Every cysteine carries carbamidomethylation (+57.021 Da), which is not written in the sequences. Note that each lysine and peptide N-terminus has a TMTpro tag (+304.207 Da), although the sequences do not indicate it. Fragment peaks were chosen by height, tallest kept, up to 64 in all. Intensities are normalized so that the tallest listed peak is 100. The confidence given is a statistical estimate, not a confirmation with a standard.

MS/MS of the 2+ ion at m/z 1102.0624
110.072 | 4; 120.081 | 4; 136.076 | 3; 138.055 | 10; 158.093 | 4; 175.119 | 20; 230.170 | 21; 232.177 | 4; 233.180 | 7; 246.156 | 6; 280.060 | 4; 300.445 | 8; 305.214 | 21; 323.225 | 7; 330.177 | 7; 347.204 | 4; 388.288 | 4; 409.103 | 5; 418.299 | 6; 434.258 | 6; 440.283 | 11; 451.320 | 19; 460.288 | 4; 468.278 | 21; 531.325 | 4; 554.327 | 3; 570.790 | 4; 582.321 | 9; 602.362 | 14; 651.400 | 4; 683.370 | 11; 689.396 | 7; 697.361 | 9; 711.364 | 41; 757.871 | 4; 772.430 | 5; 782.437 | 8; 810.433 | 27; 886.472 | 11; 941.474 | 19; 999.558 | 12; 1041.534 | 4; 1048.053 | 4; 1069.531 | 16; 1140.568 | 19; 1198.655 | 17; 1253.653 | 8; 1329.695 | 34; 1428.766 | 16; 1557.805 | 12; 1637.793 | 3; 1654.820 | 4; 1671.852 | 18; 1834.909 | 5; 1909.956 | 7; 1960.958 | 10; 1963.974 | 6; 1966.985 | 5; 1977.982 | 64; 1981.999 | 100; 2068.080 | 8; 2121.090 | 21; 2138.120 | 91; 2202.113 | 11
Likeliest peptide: YNEVMQALNM[+15.9949]SAALTAR
Match confidence: very high
Modifications: oxidation on M10 | Chemical formula: C87[13C]7H156N24[15N]2O30S2 | Error: +0.2 ppm | Share of listed intensity explained: 47% | Bond coverage: 15 of 16 | Organism: Homo sapiens | Observed mass: 2202.110 Da | Order not fixed by the main ion series: N9-M10
Ions assigned:
- imm. Y, 136.076
- y1-NH3, 158.093
- y1, 175.119
- y2, 246.156
- whole tag, 305.214
- y3-NH3, 330.177
- y3, 347.204
- a1, 440.283
- y4, 460.288
- b1, 468.278
- y5, 531.325
- a2, 554.327
- b2, 582.321
- y6, 602.362
- a3, 683.370
- y7, 689.396
- b3, 711.364
- y8-CH4SO, 772.430
- a4, 782.437
- b4, 810.433
- y9-CH4SO, 886.472
- b5, 941.474
- y10-CH4SO, 999.558
- a6, 1041.534
- b6, 1069.531
- b7, 1140.568
- y12-CH4SO, 1198.655
- b8, 1253.653
- y13-CH4SO, 1329.695
- y14-CH4SO, 1428.766
- y15-CH4SO, 1557.805
- y16-CH4SO, 1671.852

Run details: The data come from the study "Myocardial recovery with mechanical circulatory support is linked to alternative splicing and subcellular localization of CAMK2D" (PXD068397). Species of origin: Homo sapiens. Enzymatic digestion was performed using trypsin. Instrument used: Q Exactive HF-X. Note that fragments of known charge are reported as if singly charged.